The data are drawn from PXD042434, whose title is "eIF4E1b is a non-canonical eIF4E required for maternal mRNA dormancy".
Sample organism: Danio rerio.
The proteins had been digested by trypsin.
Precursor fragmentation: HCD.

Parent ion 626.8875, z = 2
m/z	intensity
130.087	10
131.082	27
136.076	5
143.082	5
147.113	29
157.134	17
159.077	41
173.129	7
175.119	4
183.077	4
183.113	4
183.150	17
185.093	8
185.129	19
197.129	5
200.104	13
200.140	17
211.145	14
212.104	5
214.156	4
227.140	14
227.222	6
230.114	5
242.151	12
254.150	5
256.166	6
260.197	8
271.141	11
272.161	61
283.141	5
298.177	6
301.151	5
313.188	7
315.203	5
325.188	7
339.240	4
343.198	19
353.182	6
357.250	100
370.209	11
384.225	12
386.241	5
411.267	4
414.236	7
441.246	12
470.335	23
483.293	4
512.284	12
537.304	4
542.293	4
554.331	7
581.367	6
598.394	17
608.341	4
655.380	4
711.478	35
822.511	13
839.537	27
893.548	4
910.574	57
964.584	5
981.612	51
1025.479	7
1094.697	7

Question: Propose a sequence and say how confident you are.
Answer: SALAAQLQIPIK
Assignment confidence: 0.99
Also possible: -

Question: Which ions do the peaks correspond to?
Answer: 357.25 [y3], 272.16 [b3], 910.57 [y8], 981.61 [y9], 159.08 [b2], 711.48 [y6], 147.11 [y1], 131.08 [a2], 839.54 [y7], 470.34 [y4], 185.13 [int AL], 343.20 [b4], 598.39 [y5], 183.15 [int IP-CO], 157.13 [int AL-CO], 211.15 [int IP], 200.10 [int AQ], 822.51 [y7-NH3], 441.25 [int AQLQ], 242.15 [int QL], 384.23 [int LAAQ], 370.21 [int QLQ], 271.14 [int AAQ], 130.09 [y1-NH3], 260.20 [y2], 325.19 [b4-H2O], 414.24 [b5], 313.19 [int AQL], 1094.70 [y10], 256.17 [int ALA], 581.37 [y5-NH3], 964.58 [y9-NH3], 143.08 [int AA], 254.15 [b3-H2O], 386.24 [a5], 315.20 [a4], 483.29 [int QLQI], 893.55 [y8-NH3], 655.38 [b7], 542.29 [b6], 339.24 [y3-H2O], 214.16 [int QL-CO]